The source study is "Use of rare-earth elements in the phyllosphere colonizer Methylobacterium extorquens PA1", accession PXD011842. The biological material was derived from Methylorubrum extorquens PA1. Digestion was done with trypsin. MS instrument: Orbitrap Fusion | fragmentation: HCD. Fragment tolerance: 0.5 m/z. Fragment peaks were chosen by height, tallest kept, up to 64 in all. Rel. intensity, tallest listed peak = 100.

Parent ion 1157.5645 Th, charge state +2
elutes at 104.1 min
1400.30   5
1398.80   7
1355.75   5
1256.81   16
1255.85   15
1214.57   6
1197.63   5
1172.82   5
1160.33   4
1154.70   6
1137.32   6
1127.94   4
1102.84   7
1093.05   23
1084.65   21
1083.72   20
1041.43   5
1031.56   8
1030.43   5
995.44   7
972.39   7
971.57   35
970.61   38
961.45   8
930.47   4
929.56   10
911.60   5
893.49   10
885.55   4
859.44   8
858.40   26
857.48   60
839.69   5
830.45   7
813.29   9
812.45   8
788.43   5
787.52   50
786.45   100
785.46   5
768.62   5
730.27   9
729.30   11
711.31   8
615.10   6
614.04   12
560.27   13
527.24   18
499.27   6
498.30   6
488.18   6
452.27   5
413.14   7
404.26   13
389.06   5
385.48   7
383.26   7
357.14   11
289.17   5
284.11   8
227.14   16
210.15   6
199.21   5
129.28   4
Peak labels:
y3+ +AAK: 289.17
y4+ +D: 404.26
y6+ +GV: 560.27
y8+ +PE: 786.45
y9+ +A: 857.48
y10+ +L: 970.61
y11+ +I: 1083.72
y12+ +A: 1154.70
y13+ +T: 1255.85
b3+ +[Carbamyl]-SPE: 357.14
b2-H2O+: 210.15
b9-H2O+: 1041.43
b11-NH3+: 1214.57
a9+: 1031.56
y8+ isotope: 787.52
y9+ isotope: 858.40
Shortlist: {"[Carbamyl]-SPEWNSDTVTAILAPEGVDAAK": "80%"}
Precursor neutral mass: 2313.114 Da